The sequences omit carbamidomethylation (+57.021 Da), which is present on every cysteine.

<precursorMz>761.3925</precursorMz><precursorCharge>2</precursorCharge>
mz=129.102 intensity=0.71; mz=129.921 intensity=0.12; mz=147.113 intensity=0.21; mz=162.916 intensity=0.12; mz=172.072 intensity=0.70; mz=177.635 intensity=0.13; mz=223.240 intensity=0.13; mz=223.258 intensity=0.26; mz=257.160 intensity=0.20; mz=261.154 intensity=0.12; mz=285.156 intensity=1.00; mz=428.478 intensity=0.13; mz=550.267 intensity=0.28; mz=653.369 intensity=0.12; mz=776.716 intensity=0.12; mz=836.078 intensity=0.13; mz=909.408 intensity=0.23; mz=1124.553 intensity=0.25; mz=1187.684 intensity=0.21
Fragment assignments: 147.113 is y1 +K, 261.154 is y2 +N, 550.267 is y5 +GTM, 909.408 is y8 +EMV, 1124.553 is y10 +SK, 172.072 is b2 +GN, 285.156 is b3 +I, 129.102 is y1-H2O, 257.160 is a3
Putative peptide: GNIISKEMVGTMNK (99%)
Modifications: none; Elemental formula: C63H112N18O21S2; Calculated monoisotopic mass: 1520.7691 Da; Error: +0.9 ppm; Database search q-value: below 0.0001; Protein match: NAD(P)-dependent malic enzyme (ytsJ, A0A060HL99); Position in protein: 276-289; Protein's organism: Nitrososphaera viennensis; Precursor neutral mass: 1520.770 Da; Order taken from the database: G1-N2, S5-K6, E7-V9, G10-M12

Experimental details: The sample was sourced from Nitrososphaera viennensis EN76. Recorded for this sample: strain: EN76; material: cells; treatment: copper limitation (TETA chelator); time: 13 days; extract: TRIzol protein extract. Digestion protease: trypsin. Measurements were performed with Q Exactive Plus as the instrument. Multiply charged fragments may be listed at their singly charged m/z, since the data were charge-deconvoluted.